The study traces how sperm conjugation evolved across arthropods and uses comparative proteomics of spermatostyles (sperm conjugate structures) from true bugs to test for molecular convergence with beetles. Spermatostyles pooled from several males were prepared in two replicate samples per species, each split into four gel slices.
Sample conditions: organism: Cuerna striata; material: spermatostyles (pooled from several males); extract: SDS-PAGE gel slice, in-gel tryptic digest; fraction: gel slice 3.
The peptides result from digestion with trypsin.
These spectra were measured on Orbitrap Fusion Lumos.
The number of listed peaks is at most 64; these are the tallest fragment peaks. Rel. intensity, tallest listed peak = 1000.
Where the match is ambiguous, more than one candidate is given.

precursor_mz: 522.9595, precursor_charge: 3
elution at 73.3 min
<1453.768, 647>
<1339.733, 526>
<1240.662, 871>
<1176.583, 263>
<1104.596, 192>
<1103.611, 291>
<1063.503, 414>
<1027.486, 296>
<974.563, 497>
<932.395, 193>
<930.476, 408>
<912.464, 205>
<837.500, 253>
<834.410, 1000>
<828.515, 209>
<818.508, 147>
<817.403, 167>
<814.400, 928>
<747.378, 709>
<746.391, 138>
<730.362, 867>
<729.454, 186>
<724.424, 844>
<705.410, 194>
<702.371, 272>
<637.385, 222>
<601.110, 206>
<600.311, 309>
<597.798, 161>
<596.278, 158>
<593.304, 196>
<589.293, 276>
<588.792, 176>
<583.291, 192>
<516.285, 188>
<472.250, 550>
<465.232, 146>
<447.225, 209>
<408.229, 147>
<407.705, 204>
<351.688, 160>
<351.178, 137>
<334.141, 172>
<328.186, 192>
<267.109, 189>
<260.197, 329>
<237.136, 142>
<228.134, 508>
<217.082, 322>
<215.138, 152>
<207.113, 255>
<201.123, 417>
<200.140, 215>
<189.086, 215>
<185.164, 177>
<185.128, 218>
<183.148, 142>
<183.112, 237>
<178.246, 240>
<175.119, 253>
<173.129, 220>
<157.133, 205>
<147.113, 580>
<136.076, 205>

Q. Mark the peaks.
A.
- 136.076: immonium Y
- 147.113: y1+
- 173.129: int IS-CO
- 183.112: int IS-H2O
- 200.140: a2+
- 201.123: int IS
- 215.138: int TL
- 228.134: b2+
- 237.136: int VH
- 260.197: y2+
- 267.109: int HE
- 351.178: int NVH
- 465.232: int ISYT
- 588.792: b10-H2O++
- 589.293: b10-NH3++
- 593.304: b5+
- 597.798: b10++
- 637.385: y5+
- 702.371: b12-NH3++
- 724.424: y6+
- 730.362: b6+
- 837.500: y7+
- 912.464: b8-H2O+
- 930.476: b8+
- 974.563: y8+
- 1103.611: y9+
- 1176.583: b10-H2O+
- 1240.662: y10+
- 1339.733: y11+
- 1453.768: y12+

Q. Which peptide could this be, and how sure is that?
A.
* LNVHEHISYTLLK (secure)

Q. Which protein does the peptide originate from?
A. Succinate--CoA ligase [ADP-forming] subunit beta, mitochondrial (g.31321, A0A1B6FWG5, Cuerna arida), residues 41 to 53.

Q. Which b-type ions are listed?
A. b2, b5, b6, b8 and b10.

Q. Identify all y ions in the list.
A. y1, y2, y5, y6, y7, y8, y9, y10, y11 and y12.

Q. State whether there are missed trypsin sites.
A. No missed sites.